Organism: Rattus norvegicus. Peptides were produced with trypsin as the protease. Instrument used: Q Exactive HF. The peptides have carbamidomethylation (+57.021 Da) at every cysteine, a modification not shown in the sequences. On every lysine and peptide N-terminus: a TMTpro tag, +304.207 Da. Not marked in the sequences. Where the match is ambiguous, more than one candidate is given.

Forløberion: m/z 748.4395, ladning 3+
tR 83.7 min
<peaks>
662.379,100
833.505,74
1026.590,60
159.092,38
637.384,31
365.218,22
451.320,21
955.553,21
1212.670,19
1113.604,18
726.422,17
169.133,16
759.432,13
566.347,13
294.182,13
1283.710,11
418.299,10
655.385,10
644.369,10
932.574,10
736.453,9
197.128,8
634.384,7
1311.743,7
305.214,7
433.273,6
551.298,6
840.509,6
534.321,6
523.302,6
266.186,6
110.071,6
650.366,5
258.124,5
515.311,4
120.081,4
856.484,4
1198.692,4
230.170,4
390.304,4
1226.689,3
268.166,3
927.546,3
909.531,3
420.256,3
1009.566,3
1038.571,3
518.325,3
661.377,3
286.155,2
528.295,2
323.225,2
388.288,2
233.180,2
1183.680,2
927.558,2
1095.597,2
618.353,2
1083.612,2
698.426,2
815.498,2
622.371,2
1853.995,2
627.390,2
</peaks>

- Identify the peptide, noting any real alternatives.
  * QTQPPVAWVVPVADK: very strong, 99%

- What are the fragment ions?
  immonium W: 159.09
PV-CO internal: 169.13
PV internal: 197.13
AW internal: 258.12
PVA internal: 268.17
WV internal: 286.16
PPV internal: 294.18
cleaved tag: 305.21
PPVA internal: 365.22
b1: 433.27
y1: 451.32
b2: 534.32
PPVAW internal: 551.30
y2: 566.35
a3: 634.38
y3: 637.38
b3-H2O: 644.37
PPVAWV internal: 650.37
b3: 662.38
y4: 736.45
b4: 759.43
y5-H2O: 815.50
y5: 833.51
b5: 856.48
a6: 927.56
y6: 932.57
b6: 955.55
b7-NH3: 1009.57
b7: 1026.59
b8: 1212.67
b9: 1311.74